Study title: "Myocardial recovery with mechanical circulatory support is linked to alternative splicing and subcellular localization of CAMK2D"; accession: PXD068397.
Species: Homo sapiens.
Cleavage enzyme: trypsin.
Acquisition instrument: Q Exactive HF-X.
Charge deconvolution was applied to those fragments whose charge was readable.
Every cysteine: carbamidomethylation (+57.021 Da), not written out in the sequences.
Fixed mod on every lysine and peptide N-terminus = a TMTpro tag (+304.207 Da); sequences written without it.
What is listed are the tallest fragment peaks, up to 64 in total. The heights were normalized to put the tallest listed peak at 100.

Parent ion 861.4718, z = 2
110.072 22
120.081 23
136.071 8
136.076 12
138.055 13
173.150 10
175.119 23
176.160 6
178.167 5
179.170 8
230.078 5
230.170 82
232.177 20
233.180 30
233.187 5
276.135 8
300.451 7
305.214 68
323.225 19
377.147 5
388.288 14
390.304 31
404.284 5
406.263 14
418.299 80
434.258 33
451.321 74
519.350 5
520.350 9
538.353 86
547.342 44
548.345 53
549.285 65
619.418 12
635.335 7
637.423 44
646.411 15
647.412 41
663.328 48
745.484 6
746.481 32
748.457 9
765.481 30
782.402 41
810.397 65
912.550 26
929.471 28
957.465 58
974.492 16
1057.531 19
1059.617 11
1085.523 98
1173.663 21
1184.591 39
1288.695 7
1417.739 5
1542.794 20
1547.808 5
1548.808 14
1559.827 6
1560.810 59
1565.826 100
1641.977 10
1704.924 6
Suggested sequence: EDNFFQVSK
Estimated probability: 99%
Modifications: only the fixed ones; Calculated mass: 1720.9281 Da; Mass error: +0.5 ppm; Cleavages seen: 8 of 8; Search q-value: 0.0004; Protein: Riboflavin kinase (RFK, Q969G6); Species: Homo sapiens
Assignments: imm. F 120.08; internal-DN 230.08; internal-FQ 276.14; cleaved tag 305.21; internal-DNF 377.15; a1 406.26; b1 434.26; y1 451.32; y2 538.35; b2 549.29; a3 635.34; y3 637.42; b3 663.33; y4-NH3 748.46; y4 765.48; a4 782.40; b4 810.40; y5 912.55; a5 929.47; b5 957.47; a6 1057.53; y6 1059.62; b6 1085.52; y7 1173.66; b7 1184.59; y8 1288.70